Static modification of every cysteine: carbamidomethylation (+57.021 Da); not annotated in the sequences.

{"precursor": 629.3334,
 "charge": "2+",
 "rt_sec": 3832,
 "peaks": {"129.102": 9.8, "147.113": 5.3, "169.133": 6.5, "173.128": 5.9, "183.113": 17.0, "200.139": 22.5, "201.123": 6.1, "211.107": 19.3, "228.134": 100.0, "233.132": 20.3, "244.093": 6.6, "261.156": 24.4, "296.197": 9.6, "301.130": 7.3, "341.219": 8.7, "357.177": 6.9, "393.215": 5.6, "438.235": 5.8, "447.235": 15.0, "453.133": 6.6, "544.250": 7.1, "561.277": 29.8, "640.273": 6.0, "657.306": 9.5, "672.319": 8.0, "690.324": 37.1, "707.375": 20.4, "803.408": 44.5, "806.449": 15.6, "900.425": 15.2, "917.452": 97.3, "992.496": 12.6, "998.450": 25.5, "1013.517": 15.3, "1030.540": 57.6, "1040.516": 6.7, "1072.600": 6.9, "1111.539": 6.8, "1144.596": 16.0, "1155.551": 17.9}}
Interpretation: LNINLENWNK
Conf.: 0.99
Could also be: none found
Theoretical neutral mass: 1256.6513 Da
Precursor error: +0.7 ppm
Matched intensity: 74%
Cleavages seen: 9 of 9
From protein: HPr kinase/phosphorylase (hprK, P60700)
Order taken from the database: none
Fragment annotation:
y1+: 147.11
y2+: 261.16
y3+: 447.24
y4+: 561.28
y5+: 690.32
y6+: 803.41
y7+: 917.45
y8+: 1030.54
y9+: 1144.60
b2+: 228.13
b3+: 341.22
b9+: 1111.54
y1-H2O+: 129.10
y4-NH3+: 544.25
y5-H2O+: 672.32
y7-NH3+: 900.43
y8-NH3+: 1013.52
b2-NH3+: 211.11
b4-NH3+: 438.24
a2+: 200.14
int EN: 244.09
int NW: 301.13
int NLE: 357.18

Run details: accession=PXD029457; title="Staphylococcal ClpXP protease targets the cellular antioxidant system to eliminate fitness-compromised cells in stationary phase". Species sampled: Staphylococcus aureus. The study asks how Staphylococcus aureus maintains population fitness in stationary phase after growth with excess glucose, proposing that acetate-induced protein damage triggers ClpXP-dependent cell death by degrading antioxidant capacity. Proteomes of a clpP mutant and wild type were compared in stationary phase, with three biological replicates per group. The digesting enzyme was trypsin. Run on Orbitrap Fusion Lumos.